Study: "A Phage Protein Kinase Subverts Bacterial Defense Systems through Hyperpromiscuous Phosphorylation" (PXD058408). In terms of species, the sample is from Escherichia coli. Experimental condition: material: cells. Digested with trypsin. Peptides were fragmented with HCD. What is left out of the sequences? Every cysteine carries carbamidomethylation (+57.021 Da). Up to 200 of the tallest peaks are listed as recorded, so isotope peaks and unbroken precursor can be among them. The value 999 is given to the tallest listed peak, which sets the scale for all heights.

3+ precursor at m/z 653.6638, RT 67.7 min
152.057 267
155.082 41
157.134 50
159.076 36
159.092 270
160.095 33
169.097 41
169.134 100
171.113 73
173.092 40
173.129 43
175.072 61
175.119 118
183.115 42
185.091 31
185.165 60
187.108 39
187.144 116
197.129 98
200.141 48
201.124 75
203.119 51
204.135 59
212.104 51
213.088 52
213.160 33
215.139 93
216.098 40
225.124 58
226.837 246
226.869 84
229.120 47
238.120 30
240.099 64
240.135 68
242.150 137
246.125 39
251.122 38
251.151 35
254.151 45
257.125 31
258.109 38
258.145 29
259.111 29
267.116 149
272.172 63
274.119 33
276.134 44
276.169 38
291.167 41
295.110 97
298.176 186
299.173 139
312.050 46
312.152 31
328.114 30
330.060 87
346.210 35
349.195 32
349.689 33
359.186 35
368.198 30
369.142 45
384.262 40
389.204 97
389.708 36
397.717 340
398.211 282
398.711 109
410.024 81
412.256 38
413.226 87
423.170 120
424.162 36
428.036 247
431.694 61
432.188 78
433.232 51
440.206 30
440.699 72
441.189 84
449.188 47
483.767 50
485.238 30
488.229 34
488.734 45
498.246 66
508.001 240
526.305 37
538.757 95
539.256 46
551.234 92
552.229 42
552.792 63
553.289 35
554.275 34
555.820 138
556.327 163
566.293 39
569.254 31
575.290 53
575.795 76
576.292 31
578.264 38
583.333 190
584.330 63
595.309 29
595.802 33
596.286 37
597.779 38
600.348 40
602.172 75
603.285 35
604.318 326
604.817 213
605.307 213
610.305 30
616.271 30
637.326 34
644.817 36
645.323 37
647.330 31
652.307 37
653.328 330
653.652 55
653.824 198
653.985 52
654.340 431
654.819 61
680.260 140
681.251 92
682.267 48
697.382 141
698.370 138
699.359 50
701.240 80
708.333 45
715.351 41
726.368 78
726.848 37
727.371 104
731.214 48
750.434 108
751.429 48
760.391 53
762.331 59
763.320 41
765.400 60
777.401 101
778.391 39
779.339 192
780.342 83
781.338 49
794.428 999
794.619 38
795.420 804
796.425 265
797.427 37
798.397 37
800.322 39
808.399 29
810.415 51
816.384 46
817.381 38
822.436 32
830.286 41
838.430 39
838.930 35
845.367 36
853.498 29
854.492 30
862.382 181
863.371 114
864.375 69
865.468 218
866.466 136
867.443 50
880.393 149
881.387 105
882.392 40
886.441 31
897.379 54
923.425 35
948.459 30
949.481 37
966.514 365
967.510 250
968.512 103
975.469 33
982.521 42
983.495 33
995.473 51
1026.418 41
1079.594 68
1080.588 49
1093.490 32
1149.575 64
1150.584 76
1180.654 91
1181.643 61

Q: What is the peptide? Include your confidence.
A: M[+15.9949]FQQEVTITAPNGLHTR (confident)

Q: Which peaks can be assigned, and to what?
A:
175.119	y1
267.116	a2
276.169	y2
295.110	b2
349.195	y6²⁺
389.204	y7-NH3²⁺
389.708	y7-NH3²⁺ M+1
397.717	y7²⁺
413.226	y3
423.170	b3
433.232	y8²⁺
483.767	y9²⁺
485.238	internal QQEV
526.305	y4
551.234	b4
583.333	y5
616.271	b5-CH4SO
680.260	b5
697.382	y6
760.391	y14-NH3²⁺
777.401	y7-NH3
779.339	b6
780.342	b6 M+1
794.428	y7
816.384	b7-CH4SO
817.381	b7-CH4SO M+1
862.382	b7-H2O
863.371	b7-NH3
864.375	b7-NH3 M+1
865.468	y8
866.466	y8 M+1
880.393	b7
949.481	y9-NH3
966.514	y9
967.510	y9 M+1
968.512	y9 M+2
975.469	b8-H2O
1079.594	y10
1080.588	y10 M+1
1180.654	y11

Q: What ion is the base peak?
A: The peak at m/z 794.428 comes from y7, that is, the last 7 residues (PNGLHTR), charge 1+.

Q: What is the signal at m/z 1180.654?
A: The identity of the m/z 1180.654 peak is y11: the last 11 residues (TITAPNGLHTR), charge 1+.

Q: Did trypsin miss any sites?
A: No.

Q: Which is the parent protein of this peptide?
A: Phosphocarrier protein HPr (ptsH, P0AA06), residues 1 to 17.